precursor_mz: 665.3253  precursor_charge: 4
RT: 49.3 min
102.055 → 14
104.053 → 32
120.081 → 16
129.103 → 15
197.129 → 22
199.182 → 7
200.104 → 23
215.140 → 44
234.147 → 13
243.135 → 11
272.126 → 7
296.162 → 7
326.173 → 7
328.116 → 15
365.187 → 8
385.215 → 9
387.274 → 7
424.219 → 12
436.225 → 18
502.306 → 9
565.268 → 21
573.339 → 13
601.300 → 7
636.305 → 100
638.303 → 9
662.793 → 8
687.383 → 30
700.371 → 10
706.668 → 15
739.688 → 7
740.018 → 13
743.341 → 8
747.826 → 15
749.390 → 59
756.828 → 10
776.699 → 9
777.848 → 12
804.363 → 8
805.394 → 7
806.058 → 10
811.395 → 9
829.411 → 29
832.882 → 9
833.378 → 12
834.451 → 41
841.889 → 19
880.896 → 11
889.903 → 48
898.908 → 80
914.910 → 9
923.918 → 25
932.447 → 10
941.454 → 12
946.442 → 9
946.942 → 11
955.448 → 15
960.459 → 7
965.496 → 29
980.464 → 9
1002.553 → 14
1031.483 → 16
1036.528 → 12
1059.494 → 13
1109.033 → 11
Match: EIAQVGTISANSDSTIGNIIAEAMSK, carrying a calcium ion in place of two protons (+37.947 Da) at an undetermined site - tentative, 40%
Identified fragments:
ion	m/z
y2	234.147
y3	365.187
y4	436.225
y5	565.268
y6	636.305
y7	749.390
y18++	923.918
y19++	980.464
y21++	1059.494
y22++	1109.033
b2	243.135
y1-H2O	129.103
y18-H2O++	914.910
b3-H2O	296.162
b4-H2O	424.219
a1	102.055
a2	215.140
int. AEA	272.126
immonium M	104.053

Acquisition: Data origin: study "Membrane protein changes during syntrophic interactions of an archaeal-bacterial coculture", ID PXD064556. The study's record names Nitratidesulfovibrio vulgaris str. Hildenborough and Methanococcus maripaludis S2. The sample: material: whole cells; medium: CCMA medium, anaerobic, 37 °C; time: stationary phase. enzyme=trypsin. These are HCD spectra acquired on Orbitrap Exploris 480.